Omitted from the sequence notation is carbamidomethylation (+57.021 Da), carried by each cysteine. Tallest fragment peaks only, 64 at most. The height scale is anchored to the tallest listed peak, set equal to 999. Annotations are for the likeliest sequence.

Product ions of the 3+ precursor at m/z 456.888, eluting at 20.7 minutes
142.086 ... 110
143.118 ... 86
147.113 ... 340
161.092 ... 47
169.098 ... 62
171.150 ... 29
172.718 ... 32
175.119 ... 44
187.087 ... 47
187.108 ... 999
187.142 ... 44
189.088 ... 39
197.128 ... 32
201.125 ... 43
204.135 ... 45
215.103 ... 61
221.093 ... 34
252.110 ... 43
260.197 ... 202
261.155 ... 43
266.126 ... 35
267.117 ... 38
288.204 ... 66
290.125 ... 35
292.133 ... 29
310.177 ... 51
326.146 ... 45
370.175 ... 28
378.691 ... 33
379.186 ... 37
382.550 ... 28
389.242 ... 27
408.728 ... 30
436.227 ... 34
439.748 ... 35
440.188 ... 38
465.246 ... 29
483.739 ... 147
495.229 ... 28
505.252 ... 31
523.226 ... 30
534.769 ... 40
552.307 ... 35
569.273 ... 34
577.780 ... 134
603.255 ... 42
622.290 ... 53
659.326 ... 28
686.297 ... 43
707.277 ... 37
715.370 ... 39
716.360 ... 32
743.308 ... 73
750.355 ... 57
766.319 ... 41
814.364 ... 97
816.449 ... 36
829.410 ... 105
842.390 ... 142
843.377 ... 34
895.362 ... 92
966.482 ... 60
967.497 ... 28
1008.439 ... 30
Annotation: 147.11 is y1+, 260.20 is y2+, 389.24 is y3+, 552.31 is y4+, 715.37 is y5+, 829.41 is y6+, 966.48 is y7+, 483.74 is y7++, 577.78 is y9++, 215.10 is b2+, 569.27 is y9-NH3++, 603.26 is b10-NH3++, 187.11 is a2+, 161.09 is ST-CO internal, 189.09 is ST internal, 252.11 is HN internal, 326.15 is STH internal, 440.19 is STHN internal
Match: DVSTHNYYEIK
Confidence: secure
PTMs: none
Elemental formula: C61H89N15O21
Monoisotopic mass: 1367.6357 Da
Intensity explained: 54%
Bond coverage: 8 of 10
Order not shown by the fragments: D1-V2, S3-T4

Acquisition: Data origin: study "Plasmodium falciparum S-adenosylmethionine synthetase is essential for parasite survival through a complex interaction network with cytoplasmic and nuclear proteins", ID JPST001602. Conditions of this sample: organism: Plasmodium falciparum; strain: NF54; extract: streptavidin pull-down of biotinylated proteins; method: nanoLC-MS/MS Orbitrap Exploris 480 DDA positive mode. Enzymatic digestion was performed using trypsin. Fragmented using HCD.